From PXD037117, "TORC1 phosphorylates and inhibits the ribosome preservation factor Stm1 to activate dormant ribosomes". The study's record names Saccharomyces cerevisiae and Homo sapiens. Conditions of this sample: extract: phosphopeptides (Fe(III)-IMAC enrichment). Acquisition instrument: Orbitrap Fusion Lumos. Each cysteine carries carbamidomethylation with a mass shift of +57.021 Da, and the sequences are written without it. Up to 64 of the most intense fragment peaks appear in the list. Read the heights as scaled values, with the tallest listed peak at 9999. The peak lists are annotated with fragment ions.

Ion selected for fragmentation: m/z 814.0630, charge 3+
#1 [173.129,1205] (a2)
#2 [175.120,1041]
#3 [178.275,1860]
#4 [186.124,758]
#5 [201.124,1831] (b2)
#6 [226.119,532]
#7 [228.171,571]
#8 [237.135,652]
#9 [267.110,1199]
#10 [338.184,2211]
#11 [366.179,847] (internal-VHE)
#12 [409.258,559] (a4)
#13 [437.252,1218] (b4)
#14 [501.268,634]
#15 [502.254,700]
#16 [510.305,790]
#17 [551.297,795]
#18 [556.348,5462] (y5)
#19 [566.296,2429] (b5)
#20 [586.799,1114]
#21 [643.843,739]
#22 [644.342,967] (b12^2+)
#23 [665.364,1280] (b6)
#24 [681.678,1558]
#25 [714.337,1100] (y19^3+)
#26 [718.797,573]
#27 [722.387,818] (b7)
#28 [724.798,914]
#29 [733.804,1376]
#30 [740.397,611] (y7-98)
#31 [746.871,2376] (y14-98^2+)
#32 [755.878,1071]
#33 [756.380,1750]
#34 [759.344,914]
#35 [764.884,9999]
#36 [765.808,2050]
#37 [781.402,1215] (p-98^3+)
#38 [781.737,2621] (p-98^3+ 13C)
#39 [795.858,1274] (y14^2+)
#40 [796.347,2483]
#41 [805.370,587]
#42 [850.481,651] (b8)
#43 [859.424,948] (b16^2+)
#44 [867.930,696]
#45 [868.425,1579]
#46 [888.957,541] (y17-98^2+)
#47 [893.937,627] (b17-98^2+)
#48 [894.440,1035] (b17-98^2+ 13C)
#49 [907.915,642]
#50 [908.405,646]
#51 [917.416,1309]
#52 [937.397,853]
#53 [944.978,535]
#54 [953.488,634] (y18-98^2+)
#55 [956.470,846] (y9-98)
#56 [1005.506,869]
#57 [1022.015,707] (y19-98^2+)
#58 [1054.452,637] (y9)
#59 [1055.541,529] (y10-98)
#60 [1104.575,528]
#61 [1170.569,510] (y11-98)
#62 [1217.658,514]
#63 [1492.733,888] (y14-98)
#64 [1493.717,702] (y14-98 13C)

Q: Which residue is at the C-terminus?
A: K, that is, lysine.

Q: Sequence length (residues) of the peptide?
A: Peptide length = 22 residues.

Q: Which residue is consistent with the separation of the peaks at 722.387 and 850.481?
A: The step is 128.094; lysine (K) has residue mass 128.095 and matches it.

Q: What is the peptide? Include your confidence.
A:
1. SLVHEVGKPPQDVTDDS[+79.9663]PPSKK - 0.98